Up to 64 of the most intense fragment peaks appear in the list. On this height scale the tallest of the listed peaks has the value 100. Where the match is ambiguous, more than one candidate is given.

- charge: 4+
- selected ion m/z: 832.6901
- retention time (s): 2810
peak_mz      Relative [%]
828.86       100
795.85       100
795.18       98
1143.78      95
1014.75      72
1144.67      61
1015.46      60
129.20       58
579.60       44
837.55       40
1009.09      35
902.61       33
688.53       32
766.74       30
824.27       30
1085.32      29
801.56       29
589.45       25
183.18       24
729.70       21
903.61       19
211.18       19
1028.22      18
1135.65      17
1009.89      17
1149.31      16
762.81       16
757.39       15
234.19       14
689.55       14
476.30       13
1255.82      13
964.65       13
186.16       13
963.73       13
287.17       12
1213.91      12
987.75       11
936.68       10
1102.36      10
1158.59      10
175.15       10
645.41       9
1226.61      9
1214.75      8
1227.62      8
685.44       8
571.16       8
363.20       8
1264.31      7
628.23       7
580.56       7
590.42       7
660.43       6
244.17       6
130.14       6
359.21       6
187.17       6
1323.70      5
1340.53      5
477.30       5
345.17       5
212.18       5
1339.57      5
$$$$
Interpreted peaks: {"234.19": "y2 +SK", "363.20": "y3 +E", "476.30": "y4 +L", "589.45": "y5 +L", "688.53": "y6 +V", "801.56": "y7 +I", "902.61": "y8 +T", "1102.36": "y19 2+", "1014.75": "y26 3+", "287.17": "b3 +TGK", "963.73": "b17 2+", "1028.22": "b18 2+ +E", "1085.32": "b19 2+ +N", "1149.31": "b20 2+ +Q", "766.74": "b20 3+", "1213.91": "b21 2+ +E", "1264.31": "b22 2+ +T", "129.20": "y1-H2O", "1323.70": "b12-H2O", "1226.61": "a11", "477.30": "y4 13C", "590.42": "y5 13C", "689.55": "y6 13C", "903.61": "y8 13C"}
Candidate sequences:
  TGKPLEKENQESLRSLDENQETIVLLESK, probability 0.99
Modifications: none
Mass error: +3.2 ppm
Explained intensity: 33%
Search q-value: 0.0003
Protein: Nestin (Nes, Q6P5H2)
Order taken from the database: T1-K3, P4-Q10, E11-D17, S28-K29

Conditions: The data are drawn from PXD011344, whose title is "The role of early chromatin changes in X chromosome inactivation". The sample analysed here came from Mus musculus. Conditions of this sample: strain: TX1072 female embryonic stem cell line or derived clone; material: embryonic stem cell nuclear extract; extract: anti-FLAG immunoprecipitation, on-bead digest. The protease here was trypsin. The instrument was Orbitrap Fusion, and the fragmentation method was HCD. Expect fragment mass errors of up to 0.5 m/z.